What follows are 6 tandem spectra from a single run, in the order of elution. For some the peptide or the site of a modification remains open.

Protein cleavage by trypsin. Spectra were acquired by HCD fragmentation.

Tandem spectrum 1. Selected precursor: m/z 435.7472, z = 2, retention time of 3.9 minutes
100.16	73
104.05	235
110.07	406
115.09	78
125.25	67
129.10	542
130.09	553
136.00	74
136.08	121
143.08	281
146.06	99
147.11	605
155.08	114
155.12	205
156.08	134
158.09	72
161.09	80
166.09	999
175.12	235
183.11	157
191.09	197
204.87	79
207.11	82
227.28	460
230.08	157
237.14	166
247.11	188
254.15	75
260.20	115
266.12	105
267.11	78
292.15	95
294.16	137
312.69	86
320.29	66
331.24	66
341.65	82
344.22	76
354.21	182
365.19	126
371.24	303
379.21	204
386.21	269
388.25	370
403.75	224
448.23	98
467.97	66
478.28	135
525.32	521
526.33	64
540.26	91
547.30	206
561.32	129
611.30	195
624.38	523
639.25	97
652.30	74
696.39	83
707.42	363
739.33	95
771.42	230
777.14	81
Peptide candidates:
1. VM[Oxidation]VHGALK 99%
Calculated mass: 869.4793 Da
Bonds covered: 7 of 7
Neutral mass: 869.480 Da
Peptide ends: one end was not made by the enzyme
Ions assigned: 147.11 -> y1 +K; 260.20 -> y2 +L; 331.24 -> y3 +A; 388.25 -> y4 +G; 525.32 -> y5 +H; 624.38 -> y6 +V; 312.69 -> y6++; 771.42 -> y7 +M[Oxidation]; 386.21 -> y7++; 247.11 -> b2 +VM[Oxidation]; 540.26 -> b5 +VHG; 611.30 -> b6 +A; 129.10 -> y1-H2O; 130.09 -> y1-NH3; 707.42 -> y7-CH4SO; 354.21 -> y7-CH4SO++; 183.11 -> b2-CH4SO; 547.30 -> b6-CH4SO; 403.75 -> p-CH4SO++; 266.12 -> int HGA; 294.16 -> int VHG; 365.19 -> int VHGA; 379.21 -> int HGAL; 104.05 -> immonium M; 110.07 -> immonium H

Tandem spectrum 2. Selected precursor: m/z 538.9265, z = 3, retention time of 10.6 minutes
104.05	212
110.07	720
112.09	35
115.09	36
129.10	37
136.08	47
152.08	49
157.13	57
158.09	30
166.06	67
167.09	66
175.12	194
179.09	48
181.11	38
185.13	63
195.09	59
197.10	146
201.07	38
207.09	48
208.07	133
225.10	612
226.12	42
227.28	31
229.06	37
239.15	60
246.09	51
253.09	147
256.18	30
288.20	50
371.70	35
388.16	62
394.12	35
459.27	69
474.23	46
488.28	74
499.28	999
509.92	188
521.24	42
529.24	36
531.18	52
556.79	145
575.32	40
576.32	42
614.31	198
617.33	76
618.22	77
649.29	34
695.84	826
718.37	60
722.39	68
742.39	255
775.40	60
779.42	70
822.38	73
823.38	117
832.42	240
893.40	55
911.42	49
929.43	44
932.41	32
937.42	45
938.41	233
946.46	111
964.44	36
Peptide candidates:
1. SHYDDVRPGEVGQR 99%
Calculated mass: 1613.7546 Da
Bonds covered: 8 of 13
Neutral mass: 1613.758 Da
Peptide ends: one end was not made by the enzyme
Ions assigned: 175.12 -> y1 +R; 459.27 -> y4 +VGQ; 742.39 -> y7 +PGE; 371.70 -> y7++; 499.28 -> y9++ +VR; 556.79 -> y10++ +D; 614.31 -> y11++ +D; 695.84 -> y12++ +Y; 509.92 -> y13+++ +H; 225.10 -> b2 +SH; 388.16 -> b3 +Y; 618.22 -> b5 +DD; 158.09 -> y1-NH3; 207.09 -> b2-H2O; 197.10 -> a2; 256.18 -> int VR; 394.12 -> int YDD; 531.18 -> int HYDD; 110.07 -> immonium H; 112.09 -> immonium R-NH3; 136.08 -> immonium Y

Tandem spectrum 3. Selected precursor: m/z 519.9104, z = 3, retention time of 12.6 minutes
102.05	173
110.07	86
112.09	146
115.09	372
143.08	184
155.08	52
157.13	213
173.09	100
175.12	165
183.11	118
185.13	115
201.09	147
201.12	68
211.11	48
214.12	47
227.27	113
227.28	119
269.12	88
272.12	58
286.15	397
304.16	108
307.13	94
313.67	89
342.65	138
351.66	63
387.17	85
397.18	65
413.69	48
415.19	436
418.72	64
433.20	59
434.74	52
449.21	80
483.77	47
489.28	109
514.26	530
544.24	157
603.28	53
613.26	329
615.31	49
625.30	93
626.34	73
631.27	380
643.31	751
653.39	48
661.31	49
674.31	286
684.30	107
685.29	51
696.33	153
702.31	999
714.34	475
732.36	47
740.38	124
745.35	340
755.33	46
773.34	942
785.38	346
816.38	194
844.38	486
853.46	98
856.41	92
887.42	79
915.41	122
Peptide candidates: none found
Neutral mass: 1556.709 Da

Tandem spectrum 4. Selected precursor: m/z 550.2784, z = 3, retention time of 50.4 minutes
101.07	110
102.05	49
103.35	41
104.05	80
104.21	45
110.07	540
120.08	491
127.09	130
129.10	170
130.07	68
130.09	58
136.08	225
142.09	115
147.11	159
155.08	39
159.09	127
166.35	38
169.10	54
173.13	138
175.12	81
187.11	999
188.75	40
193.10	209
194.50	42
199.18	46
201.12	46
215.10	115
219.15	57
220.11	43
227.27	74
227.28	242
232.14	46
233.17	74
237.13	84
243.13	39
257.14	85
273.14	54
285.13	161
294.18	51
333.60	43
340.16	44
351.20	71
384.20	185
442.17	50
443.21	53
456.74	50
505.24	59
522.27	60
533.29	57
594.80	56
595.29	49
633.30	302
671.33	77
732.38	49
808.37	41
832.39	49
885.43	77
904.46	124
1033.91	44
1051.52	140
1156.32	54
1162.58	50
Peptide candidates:
1. DVFVHFSAIQ[Ammonia-loss]GNGFK 50%
2. DVFVHFSAIQGN[Ammonia-loss]GFK 25%
Neutral mass: 1647.813 Da
Ions assigned, assuming the first: 147.11 -> y1 +K; 294.18 -> y2 +F; 351.20 -> y3 +G; 522.27 -> y5 +GN; 633.30 -> y6 +Q[Ammonia-loss]; 904.46 -> y9 +SAI; 1051.52 -> y10 +F; 215.10 -> b2 +DV; 832.39 -> b7; 129.10 -> y1-H2O; 130.09 -> y1-NH3; 505.24 -> y5-NH3; 885.43 -> b8-H2O; 187.11 -> a2; 237.13 -> int VH; 257.14 -> int HF-CO; 285.13 -> int HF; 384.20 -> int FVH; 443.21 -> int HFSA; 110.07 -> immonium H; 120.08 -> immonium F

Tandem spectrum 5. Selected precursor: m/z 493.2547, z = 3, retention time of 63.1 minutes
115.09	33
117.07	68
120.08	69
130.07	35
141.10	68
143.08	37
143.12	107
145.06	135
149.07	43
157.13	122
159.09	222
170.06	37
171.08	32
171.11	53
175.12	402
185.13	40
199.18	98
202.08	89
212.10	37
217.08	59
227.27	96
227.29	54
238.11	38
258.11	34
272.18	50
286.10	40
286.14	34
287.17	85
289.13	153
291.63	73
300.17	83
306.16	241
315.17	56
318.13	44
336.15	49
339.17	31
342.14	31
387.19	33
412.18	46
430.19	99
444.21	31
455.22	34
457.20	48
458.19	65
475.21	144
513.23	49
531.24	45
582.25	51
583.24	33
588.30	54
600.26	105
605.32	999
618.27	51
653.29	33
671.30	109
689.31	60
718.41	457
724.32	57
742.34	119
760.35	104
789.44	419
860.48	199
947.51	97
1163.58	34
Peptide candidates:
1. SGGLDTSAALLWMR 99%
Calculated mass: 1476.7395 Da
Bonds covered: 11 of 13
Neutral mass: 1476.742 Da
Peptide ends: one end was not made by the enzyme
Ions assigned: 175.12 -> y1 +R; 306.16 -> y2 +M; 605.32 -> y4 +LW; 718.41 -> y5 +L; 789.44 -> y6 +A; 860.48 -> y7 +A; 947.51 -> y8 +S; 1163.58 -> y10 +DT; 145.06 -> b2 +SG; 202.08 -> b3 +G; 315.17 -> b4 +L; 430.19 -> b5 +D; 531.24 -> b6 +T; 618.27 -> b7 +S; 689.31 -> b8 +A; 760.35 -> b9 +A; 289.13 -> y2-NH3; 475.21 -> y3-NH3; 238.11 -> y3-NH3++; 588.30 -> y4-NH3; 412.18 -> b5-H2O; 513.23 -> b6-H2O; 600.26 -> b7-H2O; 671.30 -> b8-H2O; 742.34 -> b9-H2O; 117.07 -> a2; 287.17 -> a4; 115.09 -> int AA-CO; 143.08 -> int AA; 143.12 -> int GL-CO; 157.13 -> int AL-CO; 171.11 -> int GL; 185.13 -> int AL; 217.08 -> int DT; 272.18 -> int LW-CO; 286.14 -> int GLD; 300.17 -> int LW; 318.13 -> int WM; 387.19 -> int GLDT; 159.09 -> immonium W

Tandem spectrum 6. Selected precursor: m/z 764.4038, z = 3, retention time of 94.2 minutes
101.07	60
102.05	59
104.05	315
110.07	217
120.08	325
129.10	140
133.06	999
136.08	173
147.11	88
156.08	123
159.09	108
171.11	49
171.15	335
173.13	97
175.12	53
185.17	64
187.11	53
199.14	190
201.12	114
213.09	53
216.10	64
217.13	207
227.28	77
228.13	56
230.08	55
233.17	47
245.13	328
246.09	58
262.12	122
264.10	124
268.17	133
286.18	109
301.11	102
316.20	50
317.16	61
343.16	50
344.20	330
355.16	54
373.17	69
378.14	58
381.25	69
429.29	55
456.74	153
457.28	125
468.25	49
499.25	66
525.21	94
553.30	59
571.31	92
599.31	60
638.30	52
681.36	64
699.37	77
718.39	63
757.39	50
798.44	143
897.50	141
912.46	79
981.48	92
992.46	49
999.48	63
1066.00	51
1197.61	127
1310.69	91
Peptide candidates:
1. VVSIGDINVANDLPFVLFGGMN 90%
Calculated mass: 2290.1668 Da
Bonds covered: 12 of 21
Neutral mass: 2290.190 Da
Peptide ends: one end was not made by the enzyme
Ions assigned: 133.06 -> y1 +N; 264.10 -> y2 +M; 378.14 -> y4 +GG; 525.21 -> y5 +F; 638.30 -> y6 +L; 981.48 -> y9 +PFV; 199.14 -> b2 +VV; 286.18 -> b3 +S; 571.31 -> b6 +IGD; 798.44 -> b8 +IN; 897.50 -> b9 +V; 1197.61 -> b12 +AND; 1310.69 -> b13 +L; 246.09 -> y2-H2O; 268.17 -> b3-H2O; 381.25 -> b4-H2O; 553.30 -> b6-H2O; 171.15 -> a2; 171.11 -> int IG; 173.13 -> int SI-CO; 187.11 -> int VS; 201.12 -> int SI; 217.13 -> int PF-CO; 228.13 -> int IN; 230.08 -> int ND; 245.13 -> int PF; 262.12 -> int FGG; 301.11 -> int AND; 343.16 -> int DIN; 344.20 -> int PFV; 373.17 -> int SIGD; 457.28 -> int LPFV; 104.05 -> immonium M; 120.08 -> immonium F